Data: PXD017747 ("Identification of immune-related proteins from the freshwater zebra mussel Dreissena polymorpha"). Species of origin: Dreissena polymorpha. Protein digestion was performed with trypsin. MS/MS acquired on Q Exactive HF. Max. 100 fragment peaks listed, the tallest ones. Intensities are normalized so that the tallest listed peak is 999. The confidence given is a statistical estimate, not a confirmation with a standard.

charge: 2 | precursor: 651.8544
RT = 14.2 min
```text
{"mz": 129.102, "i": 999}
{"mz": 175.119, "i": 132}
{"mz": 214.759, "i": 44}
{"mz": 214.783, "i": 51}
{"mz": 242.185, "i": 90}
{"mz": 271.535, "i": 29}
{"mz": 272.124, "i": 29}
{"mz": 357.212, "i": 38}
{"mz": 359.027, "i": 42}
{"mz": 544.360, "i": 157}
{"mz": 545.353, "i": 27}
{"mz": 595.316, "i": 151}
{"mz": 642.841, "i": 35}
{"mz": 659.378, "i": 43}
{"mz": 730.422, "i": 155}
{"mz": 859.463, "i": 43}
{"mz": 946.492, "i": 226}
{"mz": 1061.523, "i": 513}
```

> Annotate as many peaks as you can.
175.119 -> y1, 242.185 -> b2, 357.212 -> b3, 544.360 -> y4, 595.316 -> y10²⁺, 642.841 -> p-H2O²⁺, 659.378 -> y5, 730.422 -> y6, 859.463 -> y7, 946.492 -> y8, 1061.523 -> y9

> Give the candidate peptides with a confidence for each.
LKDSEADLQKR
Confidence in the match: near certain